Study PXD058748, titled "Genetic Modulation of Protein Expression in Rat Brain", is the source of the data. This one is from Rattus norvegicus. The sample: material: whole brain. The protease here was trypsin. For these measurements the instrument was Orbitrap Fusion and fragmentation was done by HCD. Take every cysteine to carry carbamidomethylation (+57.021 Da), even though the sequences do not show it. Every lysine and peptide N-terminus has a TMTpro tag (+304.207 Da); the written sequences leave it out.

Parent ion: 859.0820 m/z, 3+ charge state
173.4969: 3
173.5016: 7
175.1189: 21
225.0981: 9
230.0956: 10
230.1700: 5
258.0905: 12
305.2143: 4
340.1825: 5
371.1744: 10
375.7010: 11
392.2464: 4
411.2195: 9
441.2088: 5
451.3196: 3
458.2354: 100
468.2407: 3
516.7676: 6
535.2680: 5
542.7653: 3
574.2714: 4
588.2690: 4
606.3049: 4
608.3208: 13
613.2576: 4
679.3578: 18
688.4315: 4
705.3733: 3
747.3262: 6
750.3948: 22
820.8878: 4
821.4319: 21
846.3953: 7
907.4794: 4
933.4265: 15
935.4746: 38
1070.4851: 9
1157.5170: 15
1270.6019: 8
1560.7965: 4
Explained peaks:
- 458.2354: y4
- 935.4746: b7
- 750.3948: b5
- 821.4319: b6
- 175.1189: y1
- 679.3578: b4
- 933.4265: y9
- 1157.5170: y11
- 608.3208: b3
- 258.0905: internal PC
- 371.1744: internal PCL
- 230.0956: internal PC-CO
- 1070.4851: y10
- 225.0981: internal SH
- 1270.6019: y12
- 846.3953: y8
- 747.3262: y7
- 441.2088: y4-NH3
- 392.2464: b1
- 907.4794: a7
- 305.2143: cleaved tag
- 820.8878: y15^2+
Possible peptides:
  SSEAAANPCLISHSVSSDPADR: 0.99
Calculated monoisotopic mass: 2574.2305 Da
Precursor error: -2.4 ppm
Matched intensity: 81%
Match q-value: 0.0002
Protein: TBC1 domain family member 24 (Tbc1d24, A0A0G2K5B0)
Position in protein: 460-481
Protein's organism: Rattus norvegicus
Order not shown by the fragments: S2-E3, P8-L10, S16-D18, P19-D21